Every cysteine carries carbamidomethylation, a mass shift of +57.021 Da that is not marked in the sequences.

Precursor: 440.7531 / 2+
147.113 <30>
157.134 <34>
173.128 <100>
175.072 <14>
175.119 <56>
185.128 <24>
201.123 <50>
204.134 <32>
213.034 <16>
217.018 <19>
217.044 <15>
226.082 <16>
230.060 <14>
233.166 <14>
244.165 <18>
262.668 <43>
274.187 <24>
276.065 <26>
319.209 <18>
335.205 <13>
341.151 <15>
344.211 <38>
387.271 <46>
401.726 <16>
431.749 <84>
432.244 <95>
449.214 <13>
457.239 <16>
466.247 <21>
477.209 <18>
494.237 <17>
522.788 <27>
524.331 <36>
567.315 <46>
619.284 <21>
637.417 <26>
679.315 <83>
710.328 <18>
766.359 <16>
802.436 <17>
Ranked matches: {"QDLHLVR": "firm, 99%"}
PTMs: none | Elemental formula: C38H65N13O11 | Calculated mass: 879.4926 Da | Precursor mass error: -1.1 ppm | Matched intensity: 39%
Labelled peaks:
147.113 <30> <none>
157.134 <34> <none>
173.128 <100> <none>
175.072 <14> <none>
175.119 <56> <y1>
185.128 <24> <none>
201.123 <50> <none>
204.134 <32> <none>
213.034 <16> <none>
217.018 <19> <none>
217.044 <15> <none>
226.082 <16> <b2-H2O>
230.060 <14> <none>
233.166 <14> <none>
244.165 <18> <none>
262.668 <43> <y4++>
274.187 <24> <y2>
276.065 <26> <none>
319.209 <18> <y5++>
335.205 <13> <none>
341.151 <15> <none>
344.211 <38> <none>
387.271 <46> <y3>
401.726 <16> <none>
431.749 <84> <precursor-H2O++>
432.244 <95> <precursor-NH3++>
449.214 <13> <none>
457.239 <16> <none>
466.247 <21> <none>
477.209 <18> <b4-NH3>
494.237 <17> <b4>
522.788 <27> <none>
524.331 <36> <y4>
567.315 <46> <none>
619.284 <21> <none>
637.417 <26> <y5>
679.315 <83> <none>
710.328 <18> <none>
766.359 <16> <none>
802.436 <17> <none>

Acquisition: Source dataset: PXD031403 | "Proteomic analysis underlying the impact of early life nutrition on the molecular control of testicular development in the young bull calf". The specimen is from Bos taurus. Experimental condition: material: testes parenchyma. Protease used: trypsin. The spectra come from Q Exactive, and fragmentation was by HCD.